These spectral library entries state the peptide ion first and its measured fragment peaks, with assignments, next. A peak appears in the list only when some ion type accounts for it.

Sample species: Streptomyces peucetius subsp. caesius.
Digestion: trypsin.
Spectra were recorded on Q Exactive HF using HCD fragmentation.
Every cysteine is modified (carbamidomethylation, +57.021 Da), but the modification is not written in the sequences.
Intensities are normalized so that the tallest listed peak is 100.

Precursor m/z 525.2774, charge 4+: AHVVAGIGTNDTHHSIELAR
<peaks>
962.5054 (12%) "y8"
808.4313 (12%) "y7-NH3"
807.4450 (14%) "y7-H2O"
725.8611 (21%) "y13 2+"
717.3417 (18%) "y13-NH3 2+"
716.8494 (23%) "y13-H2O 2+"
697.3550 (9%) "y12 2+"
688.4011 (68%) "y6"
646.8226 (27%) "y11 2+"
601.3686 (20%) "y5"
589.7988 (11%) "y10 2+"
535.2998 (100%) "b6"
532.2853 (14%) "y9 2+"
517.2923 (21%) "b6-H2O"
507.3044 (19%) "a6"
488.2807 (18%) "y4"
481.7603 (19%) "y8 2+"
407.2371 (18%) "b4"
404.2227 (11%) "y7-H2O 2+"
359.2386 (25%) "y3"
308.1713 (71%) "b3"
246.1546 (10%) "y2"
209.1037 (99%) "b2"
181.1081 (24%) "a2"
175.1188 (65%) "y1"
</peaks>
Posterior probability: 0.99